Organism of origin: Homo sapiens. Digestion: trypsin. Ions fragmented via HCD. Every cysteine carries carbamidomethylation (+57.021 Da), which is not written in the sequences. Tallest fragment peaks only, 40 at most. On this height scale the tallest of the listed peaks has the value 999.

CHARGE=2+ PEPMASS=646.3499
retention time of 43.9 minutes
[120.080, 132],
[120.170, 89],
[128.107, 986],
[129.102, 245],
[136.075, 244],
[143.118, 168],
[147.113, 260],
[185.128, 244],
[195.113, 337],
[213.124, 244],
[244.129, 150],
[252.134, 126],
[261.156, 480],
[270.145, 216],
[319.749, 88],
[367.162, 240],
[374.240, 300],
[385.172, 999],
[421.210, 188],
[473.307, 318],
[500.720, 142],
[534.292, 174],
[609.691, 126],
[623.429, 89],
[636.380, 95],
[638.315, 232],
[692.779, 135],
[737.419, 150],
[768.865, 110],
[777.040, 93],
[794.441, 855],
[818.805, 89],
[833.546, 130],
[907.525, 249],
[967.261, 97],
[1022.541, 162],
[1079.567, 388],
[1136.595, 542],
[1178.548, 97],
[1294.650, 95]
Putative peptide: [Acetyl]-LGGDLGTYVINK
Confidence: confident, 99%
Alternative assignments: none found
Mass error: +2.5 ppm
Protein match: Frataxin, mitochondrial (FXN, Q16595)
Residues: 136-147
Taxon: Homo sapiens
Peak assignments:
128.11 a1
129.10 y1-H2O
136.08 immonium Y
147.11 y1
185.13 a2
195.11 b2-H2O
213.12 b2
244.13 y2-NH3
252.13 b3-H2O
261.16 y2
270.15 b3
367.16 b4-H2O
374.24 y3
385.17 b4
421.21 int. GTYV
473.31 y4
638.32 b7-H2O
737.42 y6
794.44 y7
907.53 y8
1079.57 y10
1136.60 y11